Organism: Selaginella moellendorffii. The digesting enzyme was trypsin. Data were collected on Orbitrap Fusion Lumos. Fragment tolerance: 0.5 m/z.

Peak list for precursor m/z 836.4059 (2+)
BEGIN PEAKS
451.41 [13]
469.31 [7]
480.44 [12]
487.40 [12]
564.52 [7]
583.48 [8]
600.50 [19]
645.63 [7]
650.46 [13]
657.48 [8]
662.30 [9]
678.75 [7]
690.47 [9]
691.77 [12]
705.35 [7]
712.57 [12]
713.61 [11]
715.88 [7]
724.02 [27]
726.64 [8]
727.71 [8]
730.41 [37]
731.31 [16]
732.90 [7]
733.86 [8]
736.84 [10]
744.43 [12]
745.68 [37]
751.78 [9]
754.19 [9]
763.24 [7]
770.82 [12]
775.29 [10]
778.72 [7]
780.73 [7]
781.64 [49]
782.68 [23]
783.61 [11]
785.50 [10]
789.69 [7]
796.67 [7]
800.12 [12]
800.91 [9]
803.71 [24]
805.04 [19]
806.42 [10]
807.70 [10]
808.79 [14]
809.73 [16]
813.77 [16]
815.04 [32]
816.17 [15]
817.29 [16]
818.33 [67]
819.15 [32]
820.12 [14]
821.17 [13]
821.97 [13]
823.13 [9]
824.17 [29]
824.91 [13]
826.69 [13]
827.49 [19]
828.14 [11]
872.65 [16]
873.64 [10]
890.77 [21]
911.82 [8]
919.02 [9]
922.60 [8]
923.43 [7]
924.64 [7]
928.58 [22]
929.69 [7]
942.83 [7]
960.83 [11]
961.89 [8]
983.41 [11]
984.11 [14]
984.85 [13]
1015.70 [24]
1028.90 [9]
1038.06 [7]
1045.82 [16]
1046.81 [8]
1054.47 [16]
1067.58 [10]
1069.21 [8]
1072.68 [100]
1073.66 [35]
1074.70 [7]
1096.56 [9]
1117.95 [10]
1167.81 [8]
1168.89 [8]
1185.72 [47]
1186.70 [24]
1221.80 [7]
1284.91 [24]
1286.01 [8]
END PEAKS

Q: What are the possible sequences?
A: SSNVVLGSSENFFER (very high, 99%)

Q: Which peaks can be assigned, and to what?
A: {"y3": 451.41, "b5-H2O": 469.31, "b5": 487.40, "b6-NH3": 583.48, "b6": 600.50, "b7": 657.48, "y5": 712.57, "b8-H2O": 726.64, "parent-H2O++": 827.49, "y7": 928.58, "y7 iso1": 929.69, "y8": 1015.70, "y9": 1072.68, "y9 iso1": 1073.66, "b11": 1074.70, "y10": 1185.72, "y10 iso1": 1186.70, "b12": 1221.80, "y11": 1284.91, "y11 iso1": 1286.01}

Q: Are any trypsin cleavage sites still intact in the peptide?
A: Count: 0.

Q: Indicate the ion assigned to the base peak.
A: m/z 1072.68 represents y9, namely the last 9 residues (GSSENFFER), charge 1+.

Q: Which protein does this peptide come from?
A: ATPase domain-containing protein (SELMODRAFT_440391, D8RBG5), residues 224 to 238 (shared; other genes: 1).